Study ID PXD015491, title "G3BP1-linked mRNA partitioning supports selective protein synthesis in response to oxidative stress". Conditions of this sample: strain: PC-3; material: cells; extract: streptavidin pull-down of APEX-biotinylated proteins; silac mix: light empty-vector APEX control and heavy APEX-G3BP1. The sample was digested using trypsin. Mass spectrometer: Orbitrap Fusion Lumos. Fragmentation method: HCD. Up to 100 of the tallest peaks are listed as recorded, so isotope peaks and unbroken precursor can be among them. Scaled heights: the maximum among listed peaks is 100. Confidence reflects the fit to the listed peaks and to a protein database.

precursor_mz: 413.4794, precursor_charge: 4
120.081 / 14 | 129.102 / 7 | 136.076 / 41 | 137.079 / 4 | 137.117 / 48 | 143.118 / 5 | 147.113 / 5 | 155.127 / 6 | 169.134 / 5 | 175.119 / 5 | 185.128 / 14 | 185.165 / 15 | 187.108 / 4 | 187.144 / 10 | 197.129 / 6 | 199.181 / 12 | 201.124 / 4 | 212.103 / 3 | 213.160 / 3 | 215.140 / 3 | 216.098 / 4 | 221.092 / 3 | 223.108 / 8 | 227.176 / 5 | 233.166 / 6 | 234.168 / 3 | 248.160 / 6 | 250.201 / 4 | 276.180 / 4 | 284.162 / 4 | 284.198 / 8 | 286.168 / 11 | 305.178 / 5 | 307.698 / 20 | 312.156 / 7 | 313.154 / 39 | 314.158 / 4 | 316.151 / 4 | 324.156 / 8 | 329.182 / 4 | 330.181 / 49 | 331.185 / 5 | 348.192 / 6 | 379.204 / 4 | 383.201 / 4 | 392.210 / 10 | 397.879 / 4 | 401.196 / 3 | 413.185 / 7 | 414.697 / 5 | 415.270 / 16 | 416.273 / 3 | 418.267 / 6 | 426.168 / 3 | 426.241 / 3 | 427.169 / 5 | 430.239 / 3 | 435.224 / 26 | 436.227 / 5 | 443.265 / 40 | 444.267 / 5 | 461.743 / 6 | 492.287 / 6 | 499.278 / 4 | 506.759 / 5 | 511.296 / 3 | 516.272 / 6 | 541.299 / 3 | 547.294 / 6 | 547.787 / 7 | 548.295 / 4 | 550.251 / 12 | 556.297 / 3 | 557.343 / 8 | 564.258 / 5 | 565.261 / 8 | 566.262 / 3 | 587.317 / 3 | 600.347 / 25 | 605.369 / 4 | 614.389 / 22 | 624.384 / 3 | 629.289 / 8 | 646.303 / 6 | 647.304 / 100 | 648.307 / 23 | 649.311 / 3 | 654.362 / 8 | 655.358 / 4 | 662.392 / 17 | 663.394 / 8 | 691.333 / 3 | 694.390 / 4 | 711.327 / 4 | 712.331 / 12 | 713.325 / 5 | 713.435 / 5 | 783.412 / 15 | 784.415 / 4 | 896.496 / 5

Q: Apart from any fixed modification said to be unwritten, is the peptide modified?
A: Yes, modified as follows: a heavy SILAC label on R2, a heavy SILAC label on K8 and a heavy SILAC label on R13.

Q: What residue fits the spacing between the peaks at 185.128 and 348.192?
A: A residue mass of 163.063, that of tyrosine (Y), matches the observed gap of 163.064.

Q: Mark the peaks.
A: 647.304 -> y(5), 330.181 -> b(2), 136.076 -> imm. Y, 443.265 -> b(3), 313.154 -> b(2)-NH3, 435.224 -> y(3), 648.307 -> y(5) 13C, 415.270 -> a(3), 783.412 -> y(6), 185.128 -> y(1), 550.251 -> y(4), 392.210 -> y(6)^2, 187.144 -> internal-TL-CO, 654.362 -> b(5), 324.156 -> y(5)^2, 629.289 -> y(5)-H2O, 547.787 -> y(9)-NH3^2, 348.192 -> y(2), 547.294 -> y(9)-H2O^2, 197.129 -> internal-TL-H2O, 444.267 -> b(3) 13C, 331.185 -> y(11)^4, 896.496 -> y(7), 436.227 -> internal-K[+8.0142]PDS, 784.415 -> y(6) 13C, 250.201 -> internal-LK[+8.0142], 137.079 -> imm. Y 13C, 383.201 -> y(6)-H2O^2, 216.098 -> internal-NT, 329.182 -> internal-NTL, 499.278 -> y(8)^2, 314.158 -> b(2)-NH3 13C, 426.241 -> b(3)-NH3, 649.311 -> y(5) 13C2, 215.140 -> internal-TL, 212.103 -> internal-PN, 556.297 -> y(9)^2, 416.273 -> a(3) 13C, 234.168 -> internal-K[+8.0142]P

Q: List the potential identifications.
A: YR[+10.0083]LPNTLK[+8.0142]PDSYR[+10.0083]
Confidence: 99%